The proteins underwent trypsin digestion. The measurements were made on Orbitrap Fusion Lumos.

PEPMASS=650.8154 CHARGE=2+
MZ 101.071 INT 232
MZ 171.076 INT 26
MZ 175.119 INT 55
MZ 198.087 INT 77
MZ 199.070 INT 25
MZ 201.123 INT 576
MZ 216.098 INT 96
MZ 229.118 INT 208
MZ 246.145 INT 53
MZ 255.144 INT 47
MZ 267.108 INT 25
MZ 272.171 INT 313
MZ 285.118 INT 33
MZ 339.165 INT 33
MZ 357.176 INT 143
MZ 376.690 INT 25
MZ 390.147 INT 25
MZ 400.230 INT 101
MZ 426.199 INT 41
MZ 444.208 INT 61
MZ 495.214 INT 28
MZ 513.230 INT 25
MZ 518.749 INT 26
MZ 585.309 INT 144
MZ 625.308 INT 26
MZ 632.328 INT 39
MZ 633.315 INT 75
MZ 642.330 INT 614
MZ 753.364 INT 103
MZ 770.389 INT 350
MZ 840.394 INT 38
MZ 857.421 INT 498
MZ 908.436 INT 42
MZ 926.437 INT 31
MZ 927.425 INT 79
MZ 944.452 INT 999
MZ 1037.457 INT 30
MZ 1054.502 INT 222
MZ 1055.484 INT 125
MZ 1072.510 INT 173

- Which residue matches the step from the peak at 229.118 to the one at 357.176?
  For a gap of 128.058, the match is glutamine (Q), with residue mass 128.059.

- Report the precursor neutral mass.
  1299.616 Da; that is (m/z − 1.00728) times 2.

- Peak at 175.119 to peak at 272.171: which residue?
  The step is 97.052; proline (P) has residue mass 97.053 and matches it.

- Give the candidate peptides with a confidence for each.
  DLQSSQGGQQPR (high)

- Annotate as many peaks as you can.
  101.071 = Q immonium; 175.119 = y1; 198.087 = int. QS-18; 201.123 = a2; 216.098 = int. QS; 229.118 = b2; 255.144 = y2-17; 272.171 = y2; 339.165 = b3-18; 357.176 = b3; 400.230 = y3; 426.199 = b4-18; 444.208 = b4; 513.230 = b5-18; 585.309 = y5; 625.308 = y6-17; 642.330 = y6; 753.364 = y7-17; 770.389 = y7; 840.394 = y8-17; 857.421 = y8; 926.437 = y9-18; 927.425 = y9-17; 944.452 = y9; 1054.502 = y10-18; 1055.484 = y10-17; 1072.510 = y10

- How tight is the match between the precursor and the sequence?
  The error is -0.4 ppm relative to the theoretical m/z of 650.8156.

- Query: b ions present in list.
  b2, b3 and b4.

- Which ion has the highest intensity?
  The peak at m/z 944.452 is the ion y9, which here means the last 9 residues (SSQGGQQPR), charge 1+.